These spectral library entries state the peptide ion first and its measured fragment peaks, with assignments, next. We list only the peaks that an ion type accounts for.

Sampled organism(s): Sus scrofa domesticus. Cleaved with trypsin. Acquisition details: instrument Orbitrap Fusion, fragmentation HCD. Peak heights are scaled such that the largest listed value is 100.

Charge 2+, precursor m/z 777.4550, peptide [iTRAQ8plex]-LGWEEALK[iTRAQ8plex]
<pre>
159.091;18 imm(W)
390.298;21 a1
418.292;96 b1
451.313;100 y1
475.314;50 b2
564.399;34 y2
633.400;26 a3
635.439;19 y3
661.394;26 b3
762.437;11 a4
764.478;13 y4
790.437;26 b4
893.516;14 y5
919.479;41 b5
990.516;42 b6
1103.602;17 b7
1136.622;21 y7
</pre>
Estimated probability: 99%

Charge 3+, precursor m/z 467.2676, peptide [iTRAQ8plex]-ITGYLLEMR
<pre>
136.076;100 imm(Y)
158.093;17 y1-17
159.076;4 int TG
175.119;30 y1
193.097;10 int GY-28
199.181;9 int LL-28
215.139;5 int LE-28
221.091;5 int GY
227.175;6 int LL
243.134;8 int LE
289.132;14 y2-17
306.159;51 y2
322.141;4 int TGY
334.177;3 int GYL
356.215;4 int LLE
390.295;11 a1
417.196;4 y3-18
418.182;3 y3-17
418.292;38 b1
435.202;25 y3
501.329;9 b2-18
519.338;6 b2
531.260;4 y4-17
548.286;49 y4
558.351;11 b3-18
576.361;32 b3
661.371;27 y5
711.428;13 a4
739.427;13 b4
824.431;5 y6
881.453;10 y7
982.498;3 y8
</pre>
Estimated probability: 99%

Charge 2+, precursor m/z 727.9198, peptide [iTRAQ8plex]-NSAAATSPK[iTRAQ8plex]
<pre>
305.208;32 cleaved tag
391.253;8 a1
419.251;73 b1
451.314;39 y1
478.287;16 a2
488.272;12 b2-18
506.283;33 b2
548.366;100 y2
559.308;21 b3-18
577.321;50 b3
620.363;8 a4
635.395;19 y3
648.358;62 b4
719.396;62 b5
736.449;22 y4
802.435;21 b6-18
807.490;18 y5
820.442;17 b6
878.516;15 y6
889.462;29 b7-18
907.471;17 b7
1036.585;9 y8
</pre>
Estimated probability: 99%

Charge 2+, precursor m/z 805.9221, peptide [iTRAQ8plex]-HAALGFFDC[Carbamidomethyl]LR
<pre>
110.072;67 imm(H)
175.119;77 y1
414.273;35 a1
442.267;63 b1
448.234;100 y3
513.303;25 b2
584.345;21 b3
914.419;30 y7
1027.503;26 y8
1169.576;60 y10
</pre>
Estimated probability: 99%